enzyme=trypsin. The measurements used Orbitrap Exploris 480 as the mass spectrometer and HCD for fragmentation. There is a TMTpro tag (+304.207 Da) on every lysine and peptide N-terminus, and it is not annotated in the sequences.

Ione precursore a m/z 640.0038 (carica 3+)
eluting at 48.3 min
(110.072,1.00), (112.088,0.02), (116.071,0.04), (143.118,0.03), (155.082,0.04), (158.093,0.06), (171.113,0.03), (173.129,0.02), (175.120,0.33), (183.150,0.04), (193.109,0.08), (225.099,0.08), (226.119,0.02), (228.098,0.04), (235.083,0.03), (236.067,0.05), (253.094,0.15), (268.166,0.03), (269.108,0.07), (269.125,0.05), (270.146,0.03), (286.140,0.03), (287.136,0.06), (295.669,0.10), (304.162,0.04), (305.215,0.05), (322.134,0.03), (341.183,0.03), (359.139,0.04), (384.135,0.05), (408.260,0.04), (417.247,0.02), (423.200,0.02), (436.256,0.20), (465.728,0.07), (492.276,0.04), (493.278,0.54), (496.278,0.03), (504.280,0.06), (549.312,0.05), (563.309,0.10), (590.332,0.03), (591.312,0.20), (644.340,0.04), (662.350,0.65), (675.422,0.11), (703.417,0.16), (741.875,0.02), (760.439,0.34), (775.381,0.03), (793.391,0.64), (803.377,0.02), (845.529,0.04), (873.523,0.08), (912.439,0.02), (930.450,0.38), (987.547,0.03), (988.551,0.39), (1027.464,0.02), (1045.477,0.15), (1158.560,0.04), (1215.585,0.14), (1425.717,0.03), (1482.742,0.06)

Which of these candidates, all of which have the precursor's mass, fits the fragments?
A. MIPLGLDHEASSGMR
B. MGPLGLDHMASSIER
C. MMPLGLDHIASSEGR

B
Matched b and y ions stand at 5 for A, 23 for B and 4 for C.

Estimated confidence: confident
Ions assigned: 110.072 = imm(H), 662.350 = y(6), 793.391 = y(7), 493.278 = b(2), 988.551 = b(7), 930.450 = y(8), 760.439 = b(5), 175.120 = y(1), 591.312 = y(5), 436.256 = b(1), 703.417 = b(4), 1045.477 = y(9), 253.094 = internal-DH, 1215.585 = y(11), 675.422 = a(4), 563.309 = b(8)²⁺, 225.099 = internal-DH-CO, 873.523 = b(6), 269.108 = internal-HM, 465.728 = y(8)²⁺, 158.093 = y(1)-NH3, 504.280 = y(4), 287.136 = y(2)-NH3, 1482.742 = y(14), 384.135 = internal-DHM, 305.215 = intact tag, 845.529 = a(6), 408.260 = a(1), 304.162 = y(2), 155.082 = internal-GP, 644.340 = y(6)-H2O, 1158.560 = y(10), 268.166 = internal-GPL, 171.113 = internal-LG, 1425.717 = y(13), 143.118 = internal-LG-CO, 775.381 = y(7)-H2O, 590.332 = b(3), 286.140 = internal-GLD, 496.278 = internal-PLGLD, 912.439 = y(8)-H2O, 417.247 = y(3), 423.200 = internal-GLDH, 112.088 = imm(R-NH3), 1027.464 = y(9)-H2O, 741.875 = y(14)²⁺